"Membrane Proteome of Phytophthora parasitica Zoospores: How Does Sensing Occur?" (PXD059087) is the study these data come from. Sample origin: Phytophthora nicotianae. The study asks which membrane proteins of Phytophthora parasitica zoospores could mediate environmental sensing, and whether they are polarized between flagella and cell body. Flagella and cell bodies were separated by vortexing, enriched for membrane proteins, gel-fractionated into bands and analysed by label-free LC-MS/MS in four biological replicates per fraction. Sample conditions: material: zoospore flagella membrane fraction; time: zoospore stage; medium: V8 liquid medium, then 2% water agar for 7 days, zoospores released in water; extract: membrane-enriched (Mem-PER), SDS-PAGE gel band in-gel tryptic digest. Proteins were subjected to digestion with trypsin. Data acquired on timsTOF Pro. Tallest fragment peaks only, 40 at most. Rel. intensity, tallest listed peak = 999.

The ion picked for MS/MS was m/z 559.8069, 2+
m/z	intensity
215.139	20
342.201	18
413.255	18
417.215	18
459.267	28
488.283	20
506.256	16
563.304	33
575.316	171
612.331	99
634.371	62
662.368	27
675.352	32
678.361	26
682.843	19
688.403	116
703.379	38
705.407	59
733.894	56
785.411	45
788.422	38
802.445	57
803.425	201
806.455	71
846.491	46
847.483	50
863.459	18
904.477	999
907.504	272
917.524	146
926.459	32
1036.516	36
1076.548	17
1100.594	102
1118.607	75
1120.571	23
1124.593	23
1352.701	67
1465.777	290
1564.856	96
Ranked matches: {"TITDISEALR": "99%"}
Modifications: none
Monoisotopic mass: 1117.5979 Da
Bond coverage: 5 of 9
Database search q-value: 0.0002
Neutral mass: 1117.599 Da
Explained peaks: 904.477 (y8), 803.425 (y7), 575.316 (y5), 688.403 (y6), 1118.607 (prec), 785.411 (y7-H2O), 215.139 (b2), 488.283 (y4)